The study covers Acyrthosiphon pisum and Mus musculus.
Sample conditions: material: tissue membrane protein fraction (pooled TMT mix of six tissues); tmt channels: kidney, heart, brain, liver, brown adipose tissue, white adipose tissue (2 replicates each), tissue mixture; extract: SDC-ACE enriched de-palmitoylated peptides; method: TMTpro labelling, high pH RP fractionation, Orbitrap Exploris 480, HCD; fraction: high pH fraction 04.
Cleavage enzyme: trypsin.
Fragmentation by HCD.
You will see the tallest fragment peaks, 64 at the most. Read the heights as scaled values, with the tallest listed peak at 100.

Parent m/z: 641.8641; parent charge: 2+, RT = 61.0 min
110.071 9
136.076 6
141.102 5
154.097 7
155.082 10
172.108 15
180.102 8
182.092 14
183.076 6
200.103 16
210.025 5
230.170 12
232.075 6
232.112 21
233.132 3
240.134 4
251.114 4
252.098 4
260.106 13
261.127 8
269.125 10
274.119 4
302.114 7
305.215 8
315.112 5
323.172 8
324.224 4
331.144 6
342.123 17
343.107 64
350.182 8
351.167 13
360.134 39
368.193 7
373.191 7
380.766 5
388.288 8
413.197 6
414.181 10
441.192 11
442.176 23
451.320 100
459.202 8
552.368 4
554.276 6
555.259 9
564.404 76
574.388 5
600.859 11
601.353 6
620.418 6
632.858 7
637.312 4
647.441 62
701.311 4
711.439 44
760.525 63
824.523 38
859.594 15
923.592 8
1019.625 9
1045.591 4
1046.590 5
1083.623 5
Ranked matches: {"QAC(+57.02)VLM(+15.99)IK(+304.21)": "confident"}
Chemical formula: C49[13C]7H100N12[15N]2O15S2; Calculated mass: 1281.7110 Da; Explained intensity: 77%; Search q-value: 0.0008; Species: Mus musculus
Ions assigned: 451.320 -> y1+; 564.404 -> y2+; 711.439 -> y3+; 824.523 -> y4+; 923.592 -> y5+; 1083.623 -> y6+; 200.103 -> b2+; 360.134 -> b3+; 459.202 -> b4+; 647.441 -> y3-CH4SO+; 760.525 -> y4-CH4SO+; 859.594 -> y5-CH4SO+; 1019.625 -> y6-CH4SO+; 182.092 -> b2-H2O+; 183.076 -> b2-NH3+; 342.123 -> b3-H2O+; 343.107 -> b3-NH3+; 441.192 -> b4-H2O+; 442.176 -> b4-NH3+; 554.276 -> b5-H2O+; 555.259 -> b5-NH3+; 701.311 -> b6-H2O+; 172.108 -> a2+; 632.858 -> prec-H2O++; 232.075 -> internal-AC(+57.02); 232.112 -> internal-C(+57.02)V-CO; 233.132 -> internal-LM(+15.99)-CO; 260.106 -> internal-C(+57.02)V; 261.127 -> internal-LM(+15.99); 331.144 -> internal-AC(+57.02)V; 373.191 -> internal-C(+57.02)VL; 305.215 -> cleaved tag